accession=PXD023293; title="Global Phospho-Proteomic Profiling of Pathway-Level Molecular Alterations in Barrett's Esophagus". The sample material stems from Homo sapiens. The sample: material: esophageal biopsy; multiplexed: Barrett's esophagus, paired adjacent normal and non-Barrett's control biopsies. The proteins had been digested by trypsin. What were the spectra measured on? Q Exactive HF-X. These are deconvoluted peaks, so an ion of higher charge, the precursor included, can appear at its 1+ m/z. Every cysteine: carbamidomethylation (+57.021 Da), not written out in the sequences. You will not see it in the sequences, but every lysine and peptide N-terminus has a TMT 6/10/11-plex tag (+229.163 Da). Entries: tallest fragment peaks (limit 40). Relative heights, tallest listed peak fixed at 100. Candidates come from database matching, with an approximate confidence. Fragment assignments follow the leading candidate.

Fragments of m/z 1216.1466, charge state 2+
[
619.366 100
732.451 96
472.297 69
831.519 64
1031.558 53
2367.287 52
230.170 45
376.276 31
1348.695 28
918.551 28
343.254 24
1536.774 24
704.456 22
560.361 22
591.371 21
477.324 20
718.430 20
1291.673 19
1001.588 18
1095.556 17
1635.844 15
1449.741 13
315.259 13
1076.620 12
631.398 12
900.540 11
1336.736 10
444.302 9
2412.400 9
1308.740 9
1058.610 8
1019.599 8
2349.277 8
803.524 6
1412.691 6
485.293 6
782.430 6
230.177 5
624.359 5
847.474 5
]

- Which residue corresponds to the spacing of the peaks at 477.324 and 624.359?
  The gap is 147.035, which matches methionine (M) with oxidation, residue mass 147.035.

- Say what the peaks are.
  m/z 230.17: cleaved tag
m/z 315.26: a1
m/z 343.25: b1
m/z 376.28: y1
m/z 444.30: a2
m/z 472.30: b2
m/z 477.32: y2
m/z 560.36: y3-CH4SO
m/z 591.37: a3
m/z 619.37: b3
m/z 624.36: y3
m/z 631.40: y4-CH4SO
m/z 704.46: a4
m/z 718.43: y5-CH4SO
m/z 732.45: b4
m/z 782.43: y5
m/z 803.52: a5
m/z 831.52: b5
m/z 847.47: y6-CH4SO
m/z 900.54: b6-H2O
m/z 918.55: b6
m/z 1001.59: b7-H2O
m/z 1019.60: b7
m/z 1031.56: y8-CH4SO
m/z 1058.61: b8-H2O
m/z 1076.62: b8
m/z 1095.56: y8
m/z 1291.67: y10-CH4SO
m/z 1308.74: a10
m/z 1336.74: b10
m/z 1348.70: y11-CH4SO
m/z 1412.69: y11
m/z 1449.74: y12-CH4SO
m/z 1536.77: y13-CH4SO
m/z 1635.84: y14-CH4SO

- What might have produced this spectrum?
  LEFIVSTGPYPSESAM[+15.9949]TK
How sure: 0.99

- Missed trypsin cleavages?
  No site was missed.

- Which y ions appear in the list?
  y1, y2, y3, y5, y8 and y11.

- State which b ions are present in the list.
  b1, b2, b3, b4, b5, b6, b7, b8 and b10.